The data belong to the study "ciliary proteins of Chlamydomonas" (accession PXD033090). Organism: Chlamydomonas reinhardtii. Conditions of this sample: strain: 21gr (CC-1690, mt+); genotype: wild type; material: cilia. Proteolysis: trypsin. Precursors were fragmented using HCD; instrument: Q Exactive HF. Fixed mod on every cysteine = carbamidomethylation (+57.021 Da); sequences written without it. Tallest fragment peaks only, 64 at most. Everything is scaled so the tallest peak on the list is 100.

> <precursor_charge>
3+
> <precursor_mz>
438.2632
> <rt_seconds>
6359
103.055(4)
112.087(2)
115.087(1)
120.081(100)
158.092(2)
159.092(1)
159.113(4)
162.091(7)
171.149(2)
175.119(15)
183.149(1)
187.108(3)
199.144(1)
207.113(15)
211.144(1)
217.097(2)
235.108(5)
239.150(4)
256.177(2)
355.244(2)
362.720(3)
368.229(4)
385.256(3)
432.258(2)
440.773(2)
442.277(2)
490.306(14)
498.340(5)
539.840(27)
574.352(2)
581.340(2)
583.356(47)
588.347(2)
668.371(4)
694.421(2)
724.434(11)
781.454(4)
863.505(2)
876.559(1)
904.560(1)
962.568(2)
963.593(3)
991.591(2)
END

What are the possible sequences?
{"FSVVRPELPLR": 0.99}

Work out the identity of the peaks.
112.087 Imm-R-NH3; 120.081 Imm-F; 158.092 y1-NH3; 159.113 int SV-CO; 171.149 int VV-CO; 175.119 y1; 183.149 int LP-CO; 187.108 int SV; 199.144 int VV; 207.113 a2; 211.144 int LP; 217.097 b2-H2O; 235.108 b2; 256.177 int VR; 355.244 int VVR; 362.720 y6++; 368.229 y3-NH3; 385.256 y3; 432.258 precursor-H2O+++; 440.773 y7++; 442.277 int SVVR; 490.306 y8++; 498.340 y4; 539.840 y9++; 574.352 y10-H2O++; 583.356 y10++; 724.434 y6; 863.505 y7-NH3

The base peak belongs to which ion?
At m/z 120.081 the ion is Imm-F, which denotes the immonium ion of phenylalanine.

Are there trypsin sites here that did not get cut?
Missed sites: 0.